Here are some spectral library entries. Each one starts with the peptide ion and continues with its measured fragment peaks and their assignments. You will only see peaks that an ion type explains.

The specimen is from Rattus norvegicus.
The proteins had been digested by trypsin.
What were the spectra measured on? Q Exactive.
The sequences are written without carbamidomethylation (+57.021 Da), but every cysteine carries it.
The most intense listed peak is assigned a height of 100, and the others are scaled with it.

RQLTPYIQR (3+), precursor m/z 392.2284
BEGIN PEAKS
84.0448 = 9 = imm Q-NH3
86.0974 = 100 = imm L/I
175.1204 = 14 = y1
285.1661 = 40 = b2
370.2540 = 13 = a3
398.2505 = 43 = b3
416.2632 = 36 = y3
579.3217 = 19 = y4
676.3696 = 45 = y5
END PEAKS
Match confidence: 99%